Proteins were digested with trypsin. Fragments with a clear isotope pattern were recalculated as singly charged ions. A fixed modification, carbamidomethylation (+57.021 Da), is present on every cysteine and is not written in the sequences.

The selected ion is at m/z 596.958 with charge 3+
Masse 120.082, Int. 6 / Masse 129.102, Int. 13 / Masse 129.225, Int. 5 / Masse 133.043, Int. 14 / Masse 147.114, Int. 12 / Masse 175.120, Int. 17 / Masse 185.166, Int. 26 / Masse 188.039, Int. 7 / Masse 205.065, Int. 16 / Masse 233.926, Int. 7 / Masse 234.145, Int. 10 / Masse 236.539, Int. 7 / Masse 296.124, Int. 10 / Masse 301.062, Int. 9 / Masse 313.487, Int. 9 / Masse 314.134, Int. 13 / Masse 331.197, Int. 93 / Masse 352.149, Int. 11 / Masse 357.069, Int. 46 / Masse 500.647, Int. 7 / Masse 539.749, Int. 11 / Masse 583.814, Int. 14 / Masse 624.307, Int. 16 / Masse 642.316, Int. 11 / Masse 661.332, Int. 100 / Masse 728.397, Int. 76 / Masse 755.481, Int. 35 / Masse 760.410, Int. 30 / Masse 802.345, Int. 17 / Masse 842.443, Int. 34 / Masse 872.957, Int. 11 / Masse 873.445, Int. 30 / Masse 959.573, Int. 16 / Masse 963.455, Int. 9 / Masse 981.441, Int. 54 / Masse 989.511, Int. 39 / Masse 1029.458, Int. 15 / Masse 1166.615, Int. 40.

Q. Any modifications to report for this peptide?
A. Negative.

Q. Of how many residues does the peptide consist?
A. It has 17 residues.

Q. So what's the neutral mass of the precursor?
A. From (m/z − 1.00728) × 3 we get 1787.852 Da.

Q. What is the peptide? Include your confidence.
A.
  DPTLGGTCLNVGCIPSK 99%

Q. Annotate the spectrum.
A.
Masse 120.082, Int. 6 [unknown] / Masse 129.102, Int. 13 [y(1)-H2O] / Masse 129.225, Int. 5 [unknown] / Masse 133.043, Int. 14 [immonium C(cam)] / Masse 147.114, Int. 12 [y(1)] / Masse 175.120, Int. 17 [unknown] / Masse 185.166, Int. 26 [unknown] / Masse 188.039, Int. 7 [unknown] / Masse 205.065, Int. 16 [unknown] / Masse 233.926, Int. 7 [unknown] / Masse 234.145, Int. 10 [y(2)] / Masse 236.539, Int. 7 [unknown] / Masse 296.124, Int. 10 [b(3)-H2O] / Masse 301.062, Int. 9 [unknown] / Masse 313.487, Int. 9 [unknown] / Masse 314.134, Int. 13 [b(3)] / Masse 331.197, Int. 93 [y(3)] / Masse 352.149, Int. 11 [unknown] / Masse 357.069, Int. 46 [unknown] / Masse 500.647, Int. 7 [unknown] / Masse 539.749, Int. 11 [unknown] / Masse 583.814, Int. 14 [unknown] / Masse 624.307, Int. 16 [b(7)-H2O] / Masse 642.316, Int. 11 [b(7)] / Masse 661.332, Int. 100 [y(6)] / Masse 728.397, Int. 76 [unknown] / Masse 755.481, Int. 35 [unknown] / Masse 760.410, Int. 30 [y(7)] / Masse 802.345, Int. 17 [b(8)] / Masse 842.443, Int. 34 [unknown] / Masse 872.957, Int. 11 [unknown] / Masse 873.445, Int. 30 [unknown] / Masse 959.573, Int. 16 [unknown] / Masse 963.455, Int. 9 [unknown] / Masse 981.441, Int. 54 [unknown] / Masse 989.511, Int. 39 [unknown] / Masse 1029.458, Int. 15 [b(10)] / Masse 1166.615, Int. 40 [unknown].

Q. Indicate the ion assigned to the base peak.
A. The ion observed at m/z 661.332 is y(6). It represents the last 6 residues (GCIPSK), charge 1+.

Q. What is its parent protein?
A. Dihydrolipoyl dehydrogenase (LOC118261980, A0A9R0CTM4, Spodoptera frugiperda), residues 63 to 79 (other genes whose proteins hold it: 2).

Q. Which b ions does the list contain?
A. b3, b7, b8 and b10.